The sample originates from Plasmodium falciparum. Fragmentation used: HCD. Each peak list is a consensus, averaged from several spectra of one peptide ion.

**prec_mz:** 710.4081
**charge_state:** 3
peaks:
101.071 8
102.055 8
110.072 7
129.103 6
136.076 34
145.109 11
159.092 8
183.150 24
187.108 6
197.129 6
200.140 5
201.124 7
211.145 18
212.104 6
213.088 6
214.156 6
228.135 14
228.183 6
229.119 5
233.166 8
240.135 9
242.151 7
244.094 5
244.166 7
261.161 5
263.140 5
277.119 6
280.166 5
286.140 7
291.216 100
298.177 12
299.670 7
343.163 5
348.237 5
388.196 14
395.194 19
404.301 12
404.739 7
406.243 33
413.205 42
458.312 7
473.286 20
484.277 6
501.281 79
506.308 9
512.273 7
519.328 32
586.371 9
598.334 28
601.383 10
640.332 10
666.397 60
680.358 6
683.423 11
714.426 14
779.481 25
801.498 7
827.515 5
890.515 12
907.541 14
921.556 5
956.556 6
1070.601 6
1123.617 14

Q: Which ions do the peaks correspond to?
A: y1 +K[iTRAQ4plex] = 291.22, y2 +D = 406.24, y3 +L = 519.33, y4 +F = 666.40, y5 +I = 779.48, y6 +Q = 907.54, b2 +[iTRAQ4plex]-EN = 388.20, b3 +L = 501.28, b4 +P = 598.33, b7 +IPL = 921.56, b9 +SD = 1123.62, y6-NH3 = 890.52, a3 = 473.29, int(LP-CO) = 183.15, int(NL-CO) = 200.14, int(LS) = 201.12, int(LP) = 211.15, int(QI-CO) = 214.16, int(NL) = 228.14, int(LD) = 229.12, int(IF-CO) = 233.17, int(QI) = 242.15, int(IF) = 261.16, int(PLS-H2O) = 280.17, int(PLS) = 298.18, int(DVQ) = 343.16, int(PLSD) = 413.21, int(PLSDV) = 512.27, int(PLSDVQ) = 640.33, Imm-Q = 101.07, Imm-E = 102.06, intact tag = 145.11

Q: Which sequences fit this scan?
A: [iTRAQ4plex]-ENLPIPLSDVQIFLDK[iTRAQ4plex]
Posterior probability: 0.99

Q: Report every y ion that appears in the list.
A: y1, y2, y3, y4, y5 and y6.

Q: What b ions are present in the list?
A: b2, b3, b4, b7 and b9.

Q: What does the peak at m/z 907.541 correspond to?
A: It is y6 at m/z 907.541: the last 6 residues (QIFLDK), charge 1+.